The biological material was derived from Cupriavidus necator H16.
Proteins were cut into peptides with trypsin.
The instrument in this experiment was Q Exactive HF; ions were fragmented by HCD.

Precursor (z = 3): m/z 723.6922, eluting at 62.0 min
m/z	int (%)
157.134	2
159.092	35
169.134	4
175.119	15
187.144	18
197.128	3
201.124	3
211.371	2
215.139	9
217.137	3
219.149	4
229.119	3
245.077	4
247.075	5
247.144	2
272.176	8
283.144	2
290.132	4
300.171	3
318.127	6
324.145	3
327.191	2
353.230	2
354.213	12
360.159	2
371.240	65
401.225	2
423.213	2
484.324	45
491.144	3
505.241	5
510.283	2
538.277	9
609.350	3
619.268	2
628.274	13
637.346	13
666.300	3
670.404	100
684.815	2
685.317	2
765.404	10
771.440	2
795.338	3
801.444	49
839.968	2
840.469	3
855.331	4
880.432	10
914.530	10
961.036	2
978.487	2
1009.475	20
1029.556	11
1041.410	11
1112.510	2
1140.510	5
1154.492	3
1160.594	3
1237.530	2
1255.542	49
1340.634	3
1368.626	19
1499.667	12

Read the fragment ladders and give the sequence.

Converting the precursor at m/z 723.6922 (3+) to neutral mass gives 2168.055 Da.

y series read C-terminus first; origin at water plus a proton (19.018):
y1 175.119: +156.101 = R
y3 371.240: +196.121 = possibly P + V
y4 484.324: +113.084 = L/I
y5 670.404: +186.080 = W
y6 801.444: +131.040 = M
y7 914.530: +113.086 = L/I
y8 1029.556: +115.026 = D
y9 1160.594: +131.038 = M
MH+ exceeds the last y ion by 1008.47, corresponding to a stretch of undetermined residues

b ladder, starting at 1.007 for a proton, read from the N-terminus:
b2 215.139: +214.132 = possibly L/I + T
b4 538.277: +323.138 = possibly H + W
b5 637.346: +99.069 = V
b6 765.404: +128.058 = Q
b7 880.432: +115.028 = D
b8 1009.475: +129.043 = E
b9 1140.510: +131.035 = M
b10 1255.542: +115.032 = D
b11 1368.626: +113.084 = L/I
b12 1499.667: +131.041 = M

What the steps support is {214.132}{323.138}VQDEMDLMWL{196.121}R; they leave the rest open. Any L could be I.

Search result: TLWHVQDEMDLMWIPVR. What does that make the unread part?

TL accounts for the 214.132 gap (calc. 214.132).
WH accounts for the 323.138 gap (calc. 323.138).
PV accounts for the 196.121 gap (calc. 196.121).
The whole peptide comes to 2168.055 Da, against 2168.055 measured.

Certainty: 99%
Peak assignments: 670.40 [y5], 371.24 [y3], 1255.54 [b10], 801.44 [y6], 484.32 [y4], 159.09 [immonium W], 1009.48 [b8], 1368.63 [b11], 187.14 [a2], 175.12 [y1], 628.27 [b10++], 637.35 [b5], 354.21 [y3-NH3], 1499.67 [b12], 1029.56 [y8], 880.43 [b7], 914.53 [y7], 765.40 [b6], 538.28 [b4], 215.14 [b2], 272.18 [int. LW-CO], 318.13 [int. MW], 1140.51 [b9], 247.08 [int. MD], 505.24 [b8++], 245.08 [int. DE], 290.13 [int. MW-CO], 197.13 [b2-H2O], 201.12 [int. DL-CO], 491.14 [int. DEMD], 324.15 [int. WH], 1160.59 [y9], 229.12 [int. DL], 609.35 [a5], 1340.63 [a11], 300.17 [int. LW], 1237.53 [b10-H2O], 510.28 [a4], 685.32 [b11++ isotope], 684.82 [b11++], 360.16 [int. MDL], 353.23 [y3-H2O], 327.19 [y5-NH3++], 423.21 [int. WHV], 619.27 [b10-H2O++]